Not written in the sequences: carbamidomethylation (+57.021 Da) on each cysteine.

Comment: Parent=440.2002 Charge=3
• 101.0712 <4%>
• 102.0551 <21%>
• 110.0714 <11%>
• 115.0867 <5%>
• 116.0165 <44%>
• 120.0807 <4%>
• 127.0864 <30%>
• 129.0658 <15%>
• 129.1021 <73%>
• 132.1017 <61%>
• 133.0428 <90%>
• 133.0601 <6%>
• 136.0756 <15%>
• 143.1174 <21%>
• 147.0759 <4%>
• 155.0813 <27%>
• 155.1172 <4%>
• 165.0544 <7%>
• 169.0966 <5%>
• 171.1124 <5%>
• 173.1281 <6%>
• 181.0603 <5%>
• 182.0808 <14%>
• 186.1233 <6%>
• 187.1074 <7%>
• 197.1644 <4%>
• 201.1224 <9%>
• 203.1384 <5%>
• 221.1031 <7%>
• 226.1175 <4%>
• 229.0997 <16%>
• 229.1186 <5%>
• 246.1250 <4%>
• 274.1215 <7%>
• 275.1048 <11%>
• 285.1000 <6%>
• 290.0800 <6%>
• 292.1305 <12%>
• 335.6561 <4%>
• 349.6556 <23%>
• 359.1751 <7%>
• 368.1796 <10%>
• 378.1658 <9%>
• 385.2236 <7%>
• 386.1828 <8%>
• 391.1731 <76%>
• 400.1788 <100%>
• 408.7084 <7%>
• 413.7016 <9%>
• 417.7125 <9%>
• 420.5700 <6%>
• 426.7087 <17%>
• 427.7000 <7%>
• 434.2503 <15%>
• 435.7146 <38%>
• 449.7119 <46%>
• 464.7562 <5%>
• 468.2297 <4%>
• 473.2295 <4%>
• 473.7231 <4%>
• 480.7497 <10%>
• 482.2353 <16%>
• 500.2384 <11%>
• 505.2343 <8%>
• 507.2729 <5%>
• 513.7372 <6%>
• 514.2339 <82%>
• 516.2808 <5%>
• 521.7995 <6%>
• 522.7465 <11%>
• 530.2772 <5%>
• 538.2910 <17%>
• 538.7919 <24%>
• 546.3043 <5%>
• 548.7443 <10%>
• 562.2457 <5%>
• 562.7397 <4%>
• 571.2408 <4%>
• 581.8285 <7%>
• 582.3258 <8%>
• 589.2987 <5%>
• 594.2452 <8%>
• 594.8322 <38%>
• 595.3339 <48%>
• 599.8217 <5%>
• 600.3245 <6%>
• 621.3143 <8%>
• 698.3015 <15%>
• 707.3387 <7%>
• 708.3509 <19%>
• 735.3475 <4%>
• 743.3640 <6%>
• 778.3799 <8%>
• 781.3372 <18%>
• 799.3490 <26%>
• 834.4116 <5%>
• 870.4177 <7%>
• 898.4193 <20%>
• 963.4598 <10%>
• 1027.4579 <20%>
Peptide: M[Oxidation]HRQETVECL
Reliability: fairly confident
Calculated monoisotopic mass: 1317.5806 Da
Error: -1.4 ppm
Intensity explained: 45%
Cleavages seen: 7 of 9
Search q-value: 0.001
Precursor neutral mass: 1317.579 Da
Residues whose order the peaks leave open: M1-H2, Q4-E5
Identified fragments:
mz,ion
101.0712,imm. Q
102.0551,imm. E
110.0714,imm. H
132.1017,y1
133.0428,imm. C(cam)
221.1031,b3^2
274.1215,y2-H2O
285.1000,b2
292.1305,y2
349.6556,b5^2
391.1731,b6-H2O^2
400.1788,b6^2
449.7119,b7^2
505.2343,b8-H2O^2
514.2339,b8^2
594.2452,b9^2
698.3015,b5
735.3475,b6-CH4SO
781.3372,b6-H2O
799.3490,b6
870.4177,a7
898.4193,b7
963.4598,b8-CH4SO
1027.4579,b8

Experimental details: Material from Homo sapiens was analysed. Conditions of this sample: material: prefrontal cortex, sarkosyl-insoluble filament extract; clinical group: FTLD-TDP type C; extract: sarkosyl-insoluble, chymotrypsin digest; fraction: 1. The enzyme used for digestion was chymotrypsin. These are HCD spectra acquired on Q Exactive Plus.